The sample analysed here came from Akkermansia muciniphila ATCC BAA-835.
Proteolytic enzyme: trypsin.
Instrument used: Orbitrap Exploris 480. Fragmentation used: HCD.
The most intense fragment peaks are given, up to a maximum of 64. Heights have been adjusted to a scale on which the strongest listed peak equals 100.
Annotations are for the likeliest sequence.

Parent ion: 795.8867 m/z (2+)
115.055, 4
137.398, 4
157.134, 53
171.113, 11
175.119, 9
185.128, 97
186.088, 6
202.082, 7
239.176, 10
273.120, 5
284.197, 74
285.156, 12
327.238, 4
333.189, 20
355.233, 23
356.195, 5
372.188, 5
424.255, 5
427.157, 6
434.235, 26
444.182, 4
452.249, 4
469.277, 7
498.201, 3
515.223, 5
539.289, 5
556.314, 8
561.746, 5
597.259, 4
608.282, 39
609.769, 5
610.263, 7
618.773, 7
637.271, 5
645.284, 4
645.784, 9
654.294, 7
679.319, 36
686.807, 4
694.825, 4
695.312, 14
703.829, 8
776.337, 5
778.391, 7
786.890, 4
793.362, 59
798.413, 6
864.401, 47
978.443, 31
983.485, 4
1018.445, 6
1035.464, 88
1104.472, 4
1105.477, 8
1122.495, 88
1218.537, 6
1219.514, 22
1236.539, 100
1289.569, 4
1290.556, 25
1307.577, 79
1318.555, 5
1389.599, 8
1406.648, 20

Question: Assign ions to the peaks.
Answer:
175.12  y1
333.19  y3
434.24  y4
608.28  y5
679.32  y6
793.36  y7
864.40  y8
978.44  y9
1035.46  y10
1122.50  y11
561.75  y11++
1236.54  y12
618.77  y12++
1307.58  y13
654.29  y13++
1406.65  y14
703.83  y14++
185.13  b2
284.20  b3
355.23  b4
469.28  b5
556.31  b6
798.41  b9
983.49  b11
776.34  y7-NH3
1018.45  y10-NH3
1105.48  y11-NH3
1218.54  y12-H2O
1219.51  y12-NH3
609.77  y12-H2O++
610.26  y12-NH3++
1289.57  y13-H2O
1290.56  y13-NH3
645.28  y13-H2O++
645.78  y13-NH3++
694.83  y14-H2O++
695.31  y14-NH3++
452.25  b5-NH3
157.13  a2
327.24  a4
171.11  internal VA
186.09  internal AN
202.08  internal NS
273.12  internal ANS
285.16  internal VAN
372.19  internal VANS

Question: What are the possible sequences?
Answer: AIVANSGNANAC(+71.04)TGTR - 0.90